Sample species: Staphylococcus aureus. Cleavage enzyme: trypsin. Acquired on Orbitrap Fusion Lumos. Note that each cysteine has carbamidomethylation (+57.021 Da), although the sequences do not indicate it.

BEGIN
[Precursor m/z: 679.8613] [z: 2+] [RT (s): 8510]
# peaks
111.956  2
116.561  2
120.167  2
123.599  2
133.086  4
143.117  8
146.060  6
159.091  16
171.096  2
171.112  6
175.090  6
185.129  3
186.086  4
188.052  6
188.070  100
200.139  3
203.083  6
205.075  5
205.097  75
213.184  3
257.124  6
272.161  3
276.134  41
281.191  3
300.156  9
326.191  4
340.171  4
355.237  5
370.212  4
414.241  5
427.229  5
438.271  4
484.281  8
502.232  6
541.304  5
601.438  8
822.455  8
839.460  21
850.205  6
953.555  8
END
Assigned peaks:
205.097  y1 +W
276.134  y2 +A
171.112  b2 +GI
427.229  b5 +GQA
839.460  b9
143.117  a2
200.139  a3
175.090  int(MA-CO)
185.129  int(AL)
186.086  int(GQ)
203.083  int(MA)
257.124  int(GQA)
300.156  int(LDA)
159.091  immonium W
Plausible peptides: {"GIGQALLDAIMAW": 0.85}
Modifications: none
Chemical formula: C62H99N15O17S
Calculated mass: 1357.7064 Da
Precursor mass error: +1.2 ppm
Backbone bonds with an ion: 5 of 12
Measured neutral mass: 1357.708 Da
Specificity: one end was not made by the enzyme
Order taken from the database: G1-I2, G3-A5, L6-A9, I10-M11